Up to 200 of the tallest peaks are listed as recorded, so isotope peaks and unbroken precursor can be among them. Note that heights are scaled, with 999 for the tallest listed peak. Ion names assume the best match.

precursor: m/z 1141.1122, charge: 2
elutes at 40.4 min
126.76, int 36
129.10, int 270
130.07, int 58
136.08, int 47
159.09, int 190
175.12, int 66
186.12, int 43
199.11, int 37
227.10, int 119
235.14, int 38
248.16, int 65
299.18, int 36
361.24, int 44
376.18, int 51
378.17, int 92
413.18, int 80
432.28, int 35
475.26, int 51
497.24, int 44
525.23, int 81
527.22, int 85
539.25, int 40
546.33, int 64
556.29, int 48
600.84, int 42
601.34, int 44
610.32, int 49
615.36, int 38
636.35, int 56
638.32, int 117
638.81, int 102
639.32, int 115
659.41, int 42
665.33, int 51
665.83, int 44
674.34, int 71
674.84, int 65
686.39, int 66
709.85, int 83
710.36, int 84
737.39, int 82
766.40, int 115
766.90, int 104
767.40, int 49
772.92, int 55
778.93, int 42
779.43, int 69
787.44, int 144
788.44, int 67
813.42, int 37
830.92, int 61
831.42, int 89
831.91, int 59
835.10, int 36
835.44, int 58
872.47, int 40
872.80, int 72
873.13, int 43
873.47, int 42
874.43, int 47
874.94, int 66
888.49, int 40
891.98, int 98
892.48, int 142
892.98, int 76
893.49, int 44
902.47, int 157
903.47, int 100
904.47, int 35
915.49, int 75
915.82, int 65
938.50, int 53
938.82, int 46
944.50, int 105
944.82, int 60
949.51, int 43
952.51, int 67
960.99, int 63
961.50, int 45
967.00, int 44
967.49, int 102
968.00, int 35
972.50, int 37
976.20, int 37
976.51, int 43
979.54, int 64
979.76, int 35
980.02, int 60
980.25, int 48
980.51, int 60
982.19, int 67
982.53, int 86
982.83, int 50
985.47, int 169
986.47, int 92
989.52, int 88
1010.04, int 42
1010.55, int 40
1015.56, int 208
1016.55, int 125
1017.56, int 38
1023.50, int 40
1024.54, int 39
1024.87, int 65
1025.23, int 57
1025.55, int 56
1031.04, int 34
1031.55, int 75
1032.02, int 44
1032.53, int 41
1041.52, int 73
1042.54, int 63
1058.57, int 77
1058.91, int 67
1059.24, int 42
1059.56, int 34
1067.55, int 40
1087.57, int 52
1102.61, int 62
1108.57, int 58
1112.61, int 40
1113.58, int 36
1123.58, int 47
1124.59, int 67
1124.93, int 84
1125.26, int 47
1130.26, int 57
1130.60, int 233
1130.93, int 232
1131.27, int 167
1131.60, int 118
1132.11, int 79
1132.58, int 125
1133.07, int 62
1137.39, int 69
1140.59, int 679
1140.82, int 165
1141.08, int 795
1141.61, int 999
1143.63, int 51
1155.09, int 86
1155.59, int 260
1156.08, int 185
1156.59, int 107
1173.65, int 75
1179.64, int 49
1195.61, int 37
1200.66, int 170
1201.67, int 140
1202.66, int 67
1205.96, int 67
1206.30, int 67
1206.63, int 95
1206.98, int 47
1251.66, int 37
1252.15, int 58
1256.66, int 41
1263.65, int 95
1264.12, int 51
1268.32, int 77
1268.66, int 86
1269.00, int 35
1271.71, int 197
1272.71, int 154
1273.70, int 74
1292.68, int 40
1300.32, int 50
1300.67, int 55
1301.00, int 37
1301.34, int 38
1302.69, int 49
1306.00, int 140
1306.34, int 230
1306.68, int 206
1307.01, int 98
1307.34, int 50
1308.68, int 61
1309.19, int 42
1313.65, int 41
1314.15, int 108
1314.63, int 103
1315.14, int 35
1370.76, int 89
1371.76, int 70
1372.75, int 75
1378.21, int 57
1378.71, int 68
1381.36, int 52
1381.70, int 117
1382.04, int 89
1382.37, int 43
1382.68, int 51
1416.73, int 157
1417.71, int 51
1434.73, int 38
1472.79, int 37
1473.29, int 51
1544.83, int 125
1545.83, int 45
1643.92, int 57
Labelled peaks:
129.10 y1-H2O
136.08 Y immonium
235.14 a2
248.16 y2
361.24 y3
378.17 b3
432.28 y4
497.24 a4
525.23 b4
546.33 y5
610.32 a5
638.32 b5
659.41 y6
737.39 b6
772.92 y14 2+
888.49 y8
952.51 y17 2+
960.99 b17 2+
961.50 b17 2+ M+1
972.50 y9-NH3
979.54 b8
989.52 y9
1010.04 y18 2+
1059.56 y19 2+
1102.61 y10
1108.57 b9
1132.58 precursor-NH3 2+
1173.65 y11
1292.68 b11
1302.69 y12
1416.73 y13
1544.83 y14
1545.83 y14 M+1
1643.92 y15
Call: YVDFLVKNEALTNDINALTK
Est. probability: 99%
PTMs: none; Theoretical neutral mass: 2280.2002 Da; Precursor mass error: +4.2 ppm; Source protein: Uncharacterized protein (Amuc_1229, B2URG9); Neutral mass: 2280.210 Da; Order not shown by the fragments: N13-D14, T19-K20

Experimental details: Organism(s): Akkermansia muciniphila ATCC BAA-835. Recorded for this sample: strain: MucT (ATCC BAA-835); material: cells; medium: basal medium; treatment: vehicle control; time: 21 h. Digested with trypsin. MS/MS on Orbitrap Exploris 480, fragmentation by HCD.